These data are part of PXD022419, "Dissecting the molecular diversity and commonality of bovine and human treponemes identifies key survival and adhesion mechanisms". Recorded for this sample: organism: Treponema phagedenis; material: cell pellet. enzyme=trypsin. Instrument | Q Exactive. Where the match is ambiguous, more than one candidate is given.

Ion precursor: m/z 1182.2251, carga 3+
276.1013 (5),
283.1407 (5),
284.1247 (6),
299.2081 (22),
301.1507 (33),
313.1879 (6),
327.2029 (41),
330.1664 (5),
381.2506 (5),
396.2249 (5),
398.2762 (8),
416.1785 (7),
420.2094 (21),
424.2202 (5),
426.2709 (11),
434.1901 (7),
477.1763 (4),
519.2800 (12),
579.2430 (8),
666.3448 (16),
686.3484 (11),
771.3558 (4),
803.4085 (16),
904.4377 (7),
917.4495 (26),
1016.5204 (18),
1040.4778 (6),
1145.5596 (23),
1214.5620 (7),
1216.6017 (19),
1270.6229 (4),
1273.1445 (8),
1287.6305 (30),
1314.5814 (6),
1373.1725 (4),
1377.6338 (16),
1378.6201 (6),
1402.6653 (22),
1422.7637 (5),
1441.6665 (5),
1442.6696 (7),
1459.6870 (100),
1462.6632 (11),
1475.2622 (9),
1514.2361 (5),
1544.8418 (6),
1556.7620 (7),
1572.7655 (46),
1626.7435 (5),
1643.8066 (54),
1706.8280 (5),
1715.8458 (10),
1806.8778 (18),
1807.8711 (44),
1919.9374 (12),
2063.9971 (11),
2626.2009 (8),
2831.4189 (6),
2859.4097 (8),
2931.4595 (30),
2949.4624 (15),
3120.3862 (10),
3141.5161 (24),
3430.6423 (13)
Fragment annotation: {"420.2094": "y4", "519.2800": "y5 +V", "666.3448": "y6 +F", "803.4085": "y7 +H", "917.4495": "y8 +N", "1016.5204": "y9 +V", "1145.5596": "y10 +E", "1216.6017": "y11 +A", "1287.6305": "y12 +A", "1402.6653": "y13 +D", "1459.6870": "y14 +G", "1572.7655": "y15 +L", "1643.8066": "y16 +A", "1806.8778": "y17 +Y", "1919.9374": "y18 +I", "3430.6423": "y31", "327.2029": "b4", "426.2709": "b5 +V", "1462.6632": "b14", "1270.6229": "y12-NH3", "1441.6665": "y14-H2O", "1442.6696": "y14-NH3", "2626.2009": "y24-NH3", "1706.8280": "y31-H2O^2", "299.2081": "a4", "398.2762": "a5", "276.1013": "QM(ox) internal", "283.1407": "VNS-H2O internal", "301.1507": "VNS internal", "313.1879": "VVN internal", "477.1763": "NSQM(ox) internal"}
Best hit: GGIVVNSQM(ox)QTSDEYIYALGDAAEVNHFVSGEK
Reliability: 0.99
Elemental formula: C153H234N40O55S | Theoretical neutral mass: 3543.6464 Da | Bond coverage: 19 of 32 | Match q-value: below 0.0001 | Protein: Pyridine nucleotide-disulfide oxidoreductase (FUT82_17000, A0A0B7GSM5) | Location: 261-293 | Measured neutral mass: 3543.653 Da